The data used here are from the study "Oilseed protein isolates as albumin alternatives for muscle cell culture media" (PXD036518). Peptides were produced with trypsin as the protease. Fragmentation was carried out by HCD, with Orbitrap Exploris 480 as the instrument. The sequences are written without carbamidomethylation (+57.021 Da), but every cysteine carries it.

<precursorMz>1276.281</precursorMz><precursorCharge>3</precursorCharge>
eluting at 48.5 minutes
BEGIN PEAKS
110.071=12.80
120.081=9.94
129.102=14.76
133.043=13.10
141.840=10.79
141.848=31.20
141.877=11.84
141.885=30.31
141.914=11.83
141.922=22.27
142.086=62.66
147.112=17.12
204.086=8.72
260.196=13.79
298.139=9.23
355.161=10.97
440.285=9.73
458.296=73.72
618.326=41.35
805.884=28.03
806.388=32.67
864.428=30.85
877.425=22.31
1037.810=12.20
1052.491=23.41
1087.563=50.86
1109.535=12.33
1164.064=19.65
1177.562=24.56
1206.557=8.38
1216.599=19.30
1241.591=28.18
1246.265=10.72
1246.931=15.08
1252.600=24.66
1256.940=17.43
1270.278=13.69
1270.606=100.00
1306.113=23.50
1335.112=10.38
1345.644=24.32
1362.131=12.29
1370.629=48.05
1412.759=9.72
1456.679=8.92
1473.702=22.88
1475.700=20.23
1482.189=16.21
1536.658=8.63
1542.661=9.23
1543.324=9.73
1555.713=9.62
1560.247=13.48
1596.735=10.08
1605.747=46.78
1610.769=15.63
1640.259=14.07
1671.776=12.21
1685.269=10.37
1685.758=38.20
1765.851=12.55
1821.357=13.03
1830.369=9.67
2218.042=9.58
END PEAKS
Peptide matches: {"(ac)-PQSPQQRPPLLQQCCNELHQEEPLCVCPTLK": 0.99}
PTMs: acetylation on the N-terminus; Chemical formula: C161H260N48O52S4; Explained intensity: 64%; Bond coverage: 16 of 30; Neutral mass: 3825.821 Da; Order not fixed by the main ion series: P1-S3, P4-Q6, P8-Q12, Q13-E17, P23-L24, P28-T29
Assignments:
BEGIN PEAKS
110.071=12.80 imm. H
120.081=9.94 ?
129.102=14.76 y1-H2O
133.043=13.10 imm. C(cam)
141.840=10.79 ?
141.848=31.20 ?
141.877=11.84 ?
141.885=30.31 ?
141.914=11.83 ?
141.922=22.27 ?
142.086=62.66 ?
147.112=17.12 y1
204.086=8.72 ?
260.196=13.79 y2
298.139=9.23 ?
355.161=10.97 b3
440.285=9.73 y4-H2O
458.296=73.72 y4
618.326=41.35 y5
805.884=28.03 y13 2+
806.388=32.67 y13 2+ isotope
864.428=30.85 b7
877.425=22.31 y7
1037.810=12.20 ?
1052.491=23.41 b17 2+
1087.563=50.86 y9
1109.535=12.33 ?
1164.064=19.65 ?
1177.562=24.56 b19 2+
1206.557=8.38 ?
1216.599=19.30 y10
1241.591=28.18 b20 2+
1246.265=10.72 ?
1246.931=15.08 ?
1252.600=24.66 ?
1256.940=17.43 ?
1270.278=13.69 precursor-H2O 3+
1270.606=100.00 precursor-NH3 3+
1306.113=23.50 b21 2+
1335.112=10.38 ?
1345.644=24.32 y11
1362.131=12.29 b22-NH3 2+
1370.629=48.05 b22 2+
1412.759=9.72 b12
1456.679=8.92 y12-NH3
1473.702=22.88 y12
1475.700=20.23 b24 2+
1482.189=16.21 y24 2+
1536.658=8.63 ?
1542.661=9.23 ?
1543.324=9.73 ?
1555.713=9.62 b25 2+
1560.247=13.48 y25 2+
1596.735=10.08 b26-NH3 2+
1605.747=46.78 ?
1610.769=15.63 y13
1640.259=14.07 ?
1671.776=12.21 ?
1685.269=10.37 b27 2+
1685.758=38.20 b27 2+ isotope
1765.851=12.55 ?
1821.357=13.03 ?
1830.369=9.67 ?
2218.042=9.58 ?
END PEAKS